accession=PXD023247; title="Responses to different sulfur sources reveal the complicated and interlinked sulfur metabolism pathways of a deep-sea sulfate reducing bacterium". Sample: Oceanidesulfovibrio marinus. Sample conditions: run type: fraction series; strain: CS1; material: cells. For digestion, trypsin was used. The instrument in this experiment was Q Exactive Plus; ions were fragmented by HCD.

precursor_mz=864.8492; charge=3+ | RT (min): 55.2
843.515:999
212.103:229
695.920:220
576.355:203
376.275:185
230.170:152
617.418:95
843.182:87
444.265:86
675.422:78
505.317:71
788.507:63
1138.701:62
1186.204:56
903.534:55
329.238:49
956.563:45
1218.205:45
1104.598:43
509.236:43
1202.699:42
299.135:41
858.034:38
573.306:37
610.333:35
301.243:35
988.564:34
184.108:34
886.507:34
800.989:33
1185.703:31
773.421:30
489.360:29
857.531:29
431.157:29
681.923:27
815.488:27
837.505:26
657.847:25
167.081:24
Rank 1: (+229.16)-VDETVLFK(+229.16)PLLM(+15.99)DQLK(+229.16), 0.99
PTMs: a TMT 6/10/11-plex tag on the N-terminus, a TMT 6/10/11-plex tag on K8, oxidation on M12 and a TMT 6/10/11-plex tag on K16
Formula: C111[13C]12H205N22[15N]3O32S
Theoretical neutral mass: 2591.5217 Da
Explained intensity: 62%
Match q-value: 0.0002
Protein match: Chaperone protein ClpB (clpB, A0ABX6NDD3)
Residues: 771-786
Species: Oceanidesulfovibrio marinus
Ion assignments:
843.515:999 <p-CH4SO^3+>
212.103:229 <?>
695.920:220 <b8^2+>
576.355:203 <?>
376.275:185 <y1>
230.170:152 <whole tag>
617.418:95 <y3>
843.182:87 <?>
444.265:86 <b2>
675.422:78 <?>
505.317:71 <?>
788.507:63 <?>
1138.701:62 <y8-CH4SO>
1186.204:56 <?>
903.534:55 <?>
329.238:49 <b1>
956.563:45 <?>
1218.205:45 <?>
1104.598:43 <?>
509.236:43 <?>
1202.699:42 <y8>
299.135:41 <?>
858.034:38 <b11^2+ M+1>
573.306:37 <b3>
610.333:35 <?>
301.243:35 <a1>
988.564:34 <b13^2+>
184.108:34 <?>
886.507:34 <b6>
800.989:33 <b10^2+>
1185.703:31 <?>
773.421:30 <b5>
489.360:29 <y2>
857.531:29 <b11^2+>
431.157:29 <?>
681.923:27 <?>
815.488:27 <?>
837.505:26 <?>
657.847:25 <?>
167.081:24 <?>